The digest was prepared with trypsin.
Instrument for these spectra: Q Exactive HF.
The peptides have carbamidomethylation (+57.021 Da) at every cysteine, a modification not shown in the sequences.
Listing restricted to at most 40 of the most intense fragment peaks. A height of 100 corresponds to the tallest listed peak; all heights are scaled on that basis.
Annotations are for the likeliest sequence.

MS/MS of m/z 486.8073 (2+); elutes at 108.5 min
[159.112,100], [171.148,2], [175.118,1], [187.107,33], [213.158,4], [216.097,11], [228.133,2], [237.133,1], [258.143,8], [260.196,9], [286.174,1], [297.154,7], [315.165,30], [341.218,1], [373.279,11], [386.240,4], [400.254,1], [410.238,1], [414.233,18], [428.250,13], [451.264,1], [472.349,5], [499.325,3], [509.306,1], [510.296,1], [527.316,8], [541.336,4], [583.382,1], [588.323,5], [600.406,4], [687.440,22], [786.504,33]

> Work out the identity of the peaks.
a2 (159.112); b2 (187.107); y7 (786.504); internal VSQ (315.165); y6 (687.440); internal VVSQ (414.233); internal SQVI (428.250); y3 (373.279); internal SQ (216.097); y2 (260.196); internal VSQ-H2O (297.154); y4 (472.349); internal VI (213.158); y5 (600.406); internal QV (228.133); internal QVI (341.218); y5-NH3 (583.382); b3 (286.174)

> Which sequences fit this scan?
SVVSQVILK (prob. 0.99)

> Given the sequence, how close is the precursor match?
Error -1.5 ppm vs. calculated m/z 486.8080.

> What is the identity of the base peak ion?
The peak at m/z 159.112 comes from a2, that is, the first 2 residues (SV), charge 1+, minus CO.

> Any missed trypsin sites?
None present.

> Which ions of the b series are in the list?
b2 and b3.